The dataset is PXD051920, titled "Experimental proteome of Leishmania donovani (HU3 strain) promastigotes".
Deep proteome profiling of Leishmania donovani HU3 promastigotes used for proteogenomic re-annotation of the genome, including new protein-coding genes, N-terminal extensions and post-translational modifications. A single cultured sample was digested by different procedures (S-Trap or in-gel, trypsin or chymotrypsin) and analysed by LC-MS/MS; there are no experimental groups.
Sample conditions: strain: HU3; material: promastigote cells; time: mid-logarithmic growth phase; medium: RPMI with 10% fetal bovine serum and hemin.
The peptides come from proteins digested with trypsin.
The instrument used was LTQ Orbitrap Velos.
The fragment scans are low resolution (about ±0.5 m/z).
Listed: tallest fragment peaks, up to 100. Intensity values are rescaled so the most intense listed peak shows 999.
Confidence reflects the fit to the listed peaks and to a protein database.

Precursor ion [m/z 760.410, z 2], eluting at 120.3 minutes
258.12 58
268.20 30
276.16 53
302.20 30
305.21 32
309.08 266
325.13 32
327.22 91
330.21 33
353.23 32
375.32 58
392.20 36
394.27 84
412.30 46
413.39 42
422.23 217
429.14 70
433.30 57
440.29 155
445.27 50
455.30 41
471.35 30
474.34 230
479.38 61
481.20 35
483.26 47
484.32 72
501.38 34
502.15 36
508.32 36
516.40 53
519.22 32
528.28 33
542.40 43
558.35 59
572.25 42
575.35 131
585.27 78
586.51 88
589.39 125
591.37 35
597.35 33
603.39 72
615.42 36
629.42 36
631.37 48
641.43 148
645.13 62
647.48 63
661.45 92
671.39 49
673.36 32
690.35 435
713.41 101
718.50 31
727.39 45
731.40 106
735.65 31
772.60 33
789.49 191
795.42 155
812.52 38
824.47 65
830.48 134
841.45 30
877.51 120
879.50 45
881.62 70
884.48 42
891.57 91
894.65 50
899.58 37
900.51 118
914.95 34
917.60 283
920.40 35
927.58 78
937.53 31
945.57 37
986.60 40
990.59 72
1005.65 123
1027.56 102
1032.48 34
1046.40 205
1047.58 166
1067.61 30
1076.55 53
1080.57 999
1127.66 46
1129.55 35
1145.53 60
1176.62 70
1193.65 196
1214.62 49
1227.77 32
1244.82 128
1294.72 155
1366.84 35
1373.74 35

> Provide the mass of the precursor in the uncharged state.
Applying (m/z − 1.00728) × 2 yields 1518.805 Da.

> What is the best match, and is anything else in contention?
{"PGATIYQVTDVVEK": "high, 99%"}

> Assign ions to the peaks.
1080.57 = y9 | 690.35 = y6 | 917.60 = y8 | 309.08 = b4-H2O | 474.34 = y4 | 422.23 = b5-H2O | 1046.40 = b10 | 1193.65 = y10 | 789.49 = y7 | 1047.58 = b10 isotope | 440.29 = b5 | 1294.72 = y11 | 830.48 = b8 | 575.35 = a6 | 1244.82 = b12 | 589.39 = y5 | 900.51 = y8-NH3 | 731.40 = b7 | 713.41 = b7-H2O | 327.22 = b4 | 585.27 = b6-H2O | 603.39 = b6 | 1176.62 = y10-NH3 | 1145.53 = b11 | 375.32 = y3 | 276.16 = y2 | 412.30 = a5 | 1127.66 = b11-H2O | 812.52 = b8-H2O | 899.58 = y8-H2O | 1373.74 = b13 | 673.36 = y6-NH3